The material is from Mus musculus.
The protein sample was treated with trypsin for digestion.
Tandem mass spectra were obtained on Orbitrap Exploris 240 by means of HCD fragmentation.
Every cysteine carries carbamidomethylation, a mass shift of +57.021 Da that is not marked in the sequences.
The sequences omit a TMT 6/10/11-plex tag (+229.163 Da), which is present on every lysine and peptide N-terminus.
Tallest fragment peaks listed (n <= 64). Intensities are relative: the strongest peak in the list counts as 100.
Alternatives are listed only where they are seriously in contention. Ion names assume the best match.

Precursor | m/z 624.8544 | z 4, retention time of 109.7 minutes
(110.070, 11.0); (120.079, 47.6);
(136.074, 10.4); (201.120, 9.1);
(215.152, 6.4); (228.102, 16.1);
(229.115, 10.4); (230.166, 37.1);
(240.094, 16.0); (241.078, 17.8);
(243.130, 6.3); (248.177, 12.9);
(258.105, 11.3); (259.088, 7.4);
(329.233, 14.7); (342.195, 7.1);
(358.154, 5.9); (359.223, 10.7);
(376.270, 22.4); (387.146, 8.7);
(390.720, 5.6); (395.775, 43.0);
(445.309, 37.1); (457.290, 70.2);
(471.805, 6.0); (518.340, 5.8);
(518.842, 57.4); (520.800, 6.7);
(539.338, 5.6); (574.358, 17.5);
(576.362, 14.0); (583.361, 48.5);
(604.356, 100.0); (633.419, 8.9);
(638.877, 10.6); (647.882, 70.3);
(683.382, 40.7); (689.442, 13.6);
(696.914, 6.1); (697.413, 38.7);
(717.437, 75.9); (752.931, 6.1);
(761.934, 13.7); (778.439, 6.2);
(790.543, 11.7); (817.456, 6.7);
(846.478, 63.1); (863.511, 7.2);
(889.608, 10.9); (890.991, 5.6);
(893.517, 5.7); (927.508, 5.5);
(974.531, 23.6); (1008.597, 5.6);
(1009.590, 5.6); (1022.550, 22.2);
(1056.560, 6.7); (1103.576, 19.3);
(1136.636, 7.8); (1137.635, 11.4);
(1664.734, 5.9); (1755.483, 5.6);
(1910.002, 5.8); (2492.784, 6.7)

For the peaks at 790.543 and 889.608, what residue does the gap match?
Taking the difference yields 99.065, in agreement with valine (V), residue mass 99.068.

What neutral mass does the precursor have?
The m/z less the proton mass (1.00728), all multiplied by 4, is 2495.388 Da.

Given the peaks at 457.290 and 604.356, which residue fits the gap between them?
The spacing comes out at 147.066. That corresponds to phenylalanine (F), residue mass 147.068.

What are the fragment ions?
120.079,immonium F
201.120,EV-CO internal
229.115,EV internal
230.166,cleaved tag
240.094,EQ-H2O internal
241.078,EE-H2O internal
243.130,LE internal
258.105,EQ internal
259.088,EE internal
329.233,b1
358.154,EVE internal
376.270,y1
387.146,EQE internal
395.775,y3++
445.309,y4++
457.290,b2
518.842,y5++
574.358,y6-H2O++
576.362,a3
583.361,y6++
604.356,b3
638.877,y7-H2O++
647.882,y7++
689.442,a4
697.413,y8++
717.437,b4
752.931,y9-H2O++
761.934,y9++
790.543,y3
817.456,y10-NH3++
846.478,b5
889.608,y4
974.531,b6
1103.576,b7

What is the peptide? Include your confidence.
{"VQFLEQEVEEFVGKK": 0.99}

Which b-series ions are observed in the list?
b1, b2, b3, b4, b5, b6 and b7.

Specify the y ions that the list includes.
y1, y3, y4, y5, y6, y7, y8 and y9.